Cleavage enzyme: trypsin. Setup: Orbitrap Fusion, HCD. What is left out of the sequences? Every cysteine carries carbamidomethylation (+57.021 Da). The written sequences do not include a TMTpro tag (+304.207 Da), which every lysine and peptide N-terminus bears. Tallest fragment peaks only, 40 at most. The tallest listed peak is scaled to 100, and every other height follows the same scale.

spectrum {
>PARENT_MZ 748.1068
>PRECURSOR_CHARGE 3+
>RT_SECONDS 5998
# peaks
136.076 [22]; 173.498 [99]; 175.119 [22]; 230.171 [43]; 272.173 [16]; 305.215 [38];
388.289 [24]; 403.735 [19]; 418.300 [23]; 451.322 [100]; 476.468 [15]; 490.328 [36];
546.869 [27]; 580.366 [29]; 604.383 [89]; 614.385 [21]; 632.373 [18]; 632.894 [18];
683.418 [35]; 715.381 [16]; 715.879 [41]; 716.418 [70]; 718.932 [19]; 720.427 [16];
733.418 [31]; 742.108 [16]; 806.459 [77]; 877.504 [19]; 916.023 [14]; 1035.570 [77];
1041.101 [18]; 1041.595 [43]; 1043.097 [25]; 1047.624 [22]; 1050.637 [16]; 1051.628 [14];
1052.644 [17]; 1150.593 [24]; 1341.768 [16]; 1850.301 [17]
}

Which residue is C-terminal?
Lysine, written K.

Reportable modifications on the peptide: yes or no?
Yes: deamidation on N5.

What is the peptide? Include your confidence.
LKELN[+0.9840]GTAPEEK
Confidence: almost certain, 99%

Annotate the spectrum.
451.322 (y1), 580.366 (y2), 806.459 (y4), 403.735 (y4(2+)), 877.504 (y5), 1035.570 (y7), 1150.593 (y8), 418.300 (b1), 490.328 (b3(2+)), 546.869 (b4(2+)), 604.383 (b5(2+)), 632.894 (b6(2+)), 683.418 (b7(2+)), 718.932 (b8(2+)), 742.108 (parent-18(3+)), 305.215 (whole tag)

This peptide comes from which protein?
Phospholipase A-2-activating protein (Plaa, P27612), residues 555 to 566.

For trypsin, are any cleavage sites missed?
1, on the C-terminal side of K2.

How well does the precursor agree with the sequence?
A theoretical m/z of 748.1085 puts the error at -2.3 ppm.

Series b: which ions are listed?
b1, b3, b4, b5, b6, b7 and b8.